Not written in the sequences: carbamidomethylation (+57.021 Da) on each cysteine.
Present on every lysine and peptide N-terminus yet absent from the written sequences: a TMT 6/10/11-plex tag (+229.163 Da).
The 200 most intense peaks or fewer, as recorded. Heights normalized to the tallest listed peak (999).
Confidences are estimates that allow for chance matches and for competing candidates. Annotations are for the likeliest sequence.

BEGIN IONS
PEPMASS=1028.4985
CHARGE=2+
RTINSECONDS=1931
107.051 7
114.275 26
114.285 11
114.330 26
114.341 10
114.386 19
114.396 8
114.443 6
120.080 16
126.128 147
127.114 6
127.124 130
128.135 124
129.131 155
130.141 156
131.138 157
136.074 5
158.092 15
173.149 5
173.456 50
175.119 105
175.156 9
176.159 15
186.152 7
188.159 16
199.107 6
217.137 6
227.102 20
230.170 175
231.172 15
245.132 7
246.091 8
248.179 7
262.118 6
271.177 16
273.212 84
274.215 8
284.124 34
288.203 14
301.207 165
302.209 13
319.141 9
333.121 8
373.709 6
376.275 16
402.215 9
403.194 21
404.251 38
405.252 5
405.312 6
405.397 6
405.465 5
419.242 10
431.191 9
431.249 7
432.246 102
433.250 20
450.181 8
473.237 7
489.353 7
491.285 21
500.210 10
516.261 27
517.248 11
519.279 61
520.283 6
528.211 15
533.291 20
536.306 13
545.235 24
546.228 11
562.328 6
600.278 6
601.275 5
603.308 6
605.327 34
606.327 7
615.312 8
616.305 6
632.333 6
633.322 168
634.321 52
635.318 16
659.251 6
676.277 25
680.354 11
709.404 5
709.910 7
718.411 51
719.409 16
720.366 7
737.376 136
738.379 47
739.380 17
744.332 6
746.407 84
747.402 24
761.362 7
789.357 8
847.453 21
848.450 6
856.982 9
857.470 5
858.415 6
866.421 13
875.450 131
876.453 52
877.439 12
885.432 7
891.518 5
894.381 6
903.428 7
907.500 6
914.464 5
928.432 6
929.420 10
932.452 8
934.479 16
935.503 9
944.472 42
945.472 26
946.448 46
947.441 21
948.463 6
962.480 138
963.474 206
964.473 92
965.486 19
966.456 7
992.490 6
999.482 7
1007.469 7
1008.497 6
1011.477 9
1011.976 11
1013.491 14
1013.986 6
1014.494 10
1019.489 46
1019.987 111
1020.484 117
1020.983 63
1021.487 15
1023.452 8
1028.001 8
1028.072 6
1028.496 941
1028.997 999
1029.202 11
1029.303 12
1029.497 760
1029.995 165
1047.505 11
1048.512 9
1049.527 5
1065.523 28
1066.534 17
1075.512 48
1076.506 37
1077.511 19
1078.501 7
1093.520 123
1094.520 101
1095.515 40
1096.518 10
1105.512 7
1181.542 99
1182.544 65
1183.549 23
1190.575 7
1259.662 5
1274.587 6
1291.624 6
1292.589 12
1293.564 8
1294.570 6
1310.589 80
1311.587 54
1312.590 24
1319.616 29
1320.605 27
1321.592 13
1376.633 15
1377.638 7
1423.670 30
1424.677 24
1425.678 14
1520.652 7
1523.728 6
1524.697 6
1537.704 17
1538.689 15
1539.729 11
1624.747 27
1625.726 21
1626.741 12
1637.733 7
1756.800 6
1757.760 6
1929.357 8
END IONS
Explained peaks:
- y1 +R, 175.119
- y2 +L, 288.203
- y3 +M, 419.242
- y4 +N, 533.291
- y5 +F, 680.354
- y6 +G, 737.376
- y7 +E, 866.421
- y8 +P, 963.474
- y10 +SM, 1181.542
- y11 +E, 1310.589
- y12 +I, 1423.670
- y13 +N, 1537.704
- y14 +S, 1624.747
- b1 +A, 301.207
- b2 +M, 432.246
- b3 +S, 519.279
- b4 +N, 633.322
- b5 +I, 746.407
- b6 +E, 875.450
- b7 +S, 962.480
- b8 +M, 1093.520
- b9 +P, 1190.575
- b10 +E, 1319.616
- b11 +G, 1376.633
- y1-NH3, 158.092
- y2-NH3, 271.177
- y3-NH3, 402.215
- y4-NH3, 516.261
- y8-NH3, 946.448
- y8-H2O++, 473.237
- y11-NH3, 1293.564
- b4-H2O, 615.312
- b6-NH3, 858.415
- b7-H2O, 944.472
- b8-H2O, 1075.512
- a1, 273.212
- a2, 404.251
- a3, 491.285
- a4, 605.327
- a5, 718.411
- a6, 847.453
- a7, 934.479
- a8, 1065.523
- a10, 1291.624
- precursor-H2O++, 1019.489
- precursor-NH3++, 1019.987
- precursor++, 1028.496
- PE-CO internal, 199.107
- ML-CO internal, 217.137
- PE internal, 227.102
- ML internal, 245.132
- NM internal, 246.091
- FN internal, 262.118
- PEG internal, 284.124
- GFN internal, 319.141
- MSN internal, 333.121
- PEGF internal, 431.191
- GFNM internal, 450.181
- PEGFN internal, 545.235
- PEGFNM internal, 676.277
- imm(F), 120.080
- cleaved tag, 230.170
- reporter ion, 126.128
- reporter ion, 127.124
- reporter ion, 128.135
- reporter ion, 129.131
- reporter ion, 130.141
- reporter ion, 131.138
- cleaved tag iso1, 231.172
- a1 iso1, 274.215
- b1 iso1, 302.209
- a2 iso1, 405.252
- b2 iso1, 433.250
- b3 iso1, 520.283
- a4 iso1, 606.327
- b4 iso1, 634.321
- a5 iso1, 719.409
- y6 iso1, 738.379
- y6 iso2, 739.380
- a6 iso1, 848.450
- b6 iso1, 876.453
- b7-H2O iso1, 945.472
- y8 iso1, 964.473
- precursor-NH3++ iso1, 1020.484
- precursor-NH3++ iso2, 1020.983
- precursor-NH3++ iso3, 1021.487
- precursor++ iso1, 1028.997
- precursor++ iso2, 1029.497
- precursor++ iso3, 1029.995
- a8 iso1, 1066.534
- b8-H2O iso1, 1076.506
- b8-H2O iso2, 1077.511
- b8 iso1, 1094.520
- b8 iso2, 1095.515
- b8 iso3, 1096.518
- y10 iso1, 1182.544
- y10 iso2, 1183.549
- y11-NH3 iso1, 1294.570
- y11 iso1, 1311.587
- y11 iso2, 1312.590
- b11 iso1, 1377.638
- y12 iso1, 1424.677
- y12 iso2, 1425.678
Possible sequences:
  AMSNIESMPEGFNMLR: very high
Modifications: only the fixed ones
Molecular formula: C84[13C]4H143N22[15N]O27S3
Monoisotopic mass: 2054.9790 Da
Explained intensity: 89%
Backbone bonds with an ion: 15 of 15
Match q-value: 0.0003

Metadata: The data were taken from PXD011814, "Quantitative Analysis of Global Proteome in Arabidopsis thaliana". The sample was taken from Arabidopsis thaliana. The sample: material: seedling. Protease used: trypsin. Spectra were recorded on Q Exactive using HCD fragmentation.